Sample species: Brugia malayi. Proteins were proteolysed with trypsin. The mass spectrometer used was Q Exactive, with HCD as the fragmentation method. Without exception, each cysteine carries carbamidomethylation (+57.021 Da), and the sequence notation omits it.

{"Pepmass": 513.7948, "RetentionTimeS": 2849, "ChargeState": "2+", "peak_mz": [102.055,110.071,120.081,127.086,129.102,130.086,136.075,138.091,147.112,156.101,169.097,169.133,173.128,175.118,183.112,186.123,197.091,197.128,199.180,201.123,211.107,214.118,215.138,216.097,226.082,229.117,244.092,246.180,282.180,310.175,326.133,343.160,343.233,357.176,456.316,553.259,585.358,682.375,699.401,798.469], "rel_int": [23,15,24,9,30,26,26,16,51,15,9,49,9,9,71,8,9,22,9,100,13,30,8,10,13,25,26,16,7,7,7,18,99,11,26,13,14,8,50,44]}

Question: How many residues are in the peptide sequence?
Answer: Number of residues: 9.

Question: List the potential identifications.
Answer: EVVNELPVK
Certainty: 0.99

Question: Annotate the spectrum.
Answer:
- a1, 102.055
- y1-18, 129.102
- y1-17, 130.086
- y1, 147.112
- internal-PV-28, 169.133
- internal-VN-28, 186.123
- internal-PV, 197.128
- a2, 201.123
- b2-18, 211.107
- internal-VN, 214.118
- internal-NE-28, 216.097
- internal-NE-18, 226.082
- b2, 229.117
- internal-NE, 244.092
- y2, 246.180
- b3-18, 310.175
- internal-VNE, 343.160
- y3, 343.233
- internal-NEL, 357.176
- y4, 456.316
- b5-18, 553.259
- y5, 585.358
- y6-17, 682.375
- y6, 699.401
- y7, 798.469

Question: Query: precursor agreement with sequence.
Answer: That is an error of -0.6 ppm, since the calculated m/z is 513.7951.

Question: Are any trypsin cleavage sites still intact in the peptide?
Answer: None.